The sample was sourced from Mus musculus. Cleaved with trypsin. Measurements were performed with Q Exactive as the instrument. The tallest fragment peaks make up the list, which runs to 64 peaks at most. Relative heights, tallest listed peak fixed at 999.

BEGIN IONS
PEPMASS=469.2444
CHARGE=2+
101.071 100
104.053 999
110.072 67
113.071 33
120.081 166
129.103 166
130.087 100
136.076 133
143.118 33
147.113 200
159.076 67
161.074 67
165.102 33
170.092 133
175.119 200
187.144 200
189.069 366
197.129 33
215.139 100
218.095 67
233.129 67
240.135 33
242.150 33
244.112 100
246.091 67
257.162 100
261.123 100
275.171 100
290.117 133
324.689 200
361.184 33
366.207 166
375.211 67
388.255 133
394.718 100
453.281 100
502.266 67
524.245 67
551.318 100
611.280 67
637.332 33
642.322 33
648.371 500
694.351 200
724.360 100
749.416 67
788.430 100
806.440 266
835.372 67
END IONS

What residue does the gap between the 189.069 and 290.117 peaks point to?
Observed 101.048, residue mass 101.048, matched to threonine (T).

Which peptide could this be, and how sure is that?
MGTPYLQK (0.99)

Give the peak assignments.
imm(Q) at 101.071, imm(M) at 104.053, y1-H2O at 129.103, y1-NH3 at 130.087, imm(Y) at 136.076, y1 at 147.113, GT internal at 159.076, a2 at 161.074, b2 at 189.069, PY-CO internal at 233.129, LQ internal at 242.150, y2-H2O at 257.162, PY internal at 261.123, y2 at 275.171, b3 at 290.117, y5^2+ at 324.689, y6-H2O^2+ at 366.207, y6^2+ at 375.211, y3 at 388.255, y7-H2O^2+ at 394.718, PYLQ internal at 502.266, y4 at 551.318, y5 at 648.371, y6 at 749.416, y7-H2O at 788.430, y7 at 806.440

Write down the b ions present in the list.
b2 and b3.

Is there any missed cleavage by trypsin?
The peptide contains none.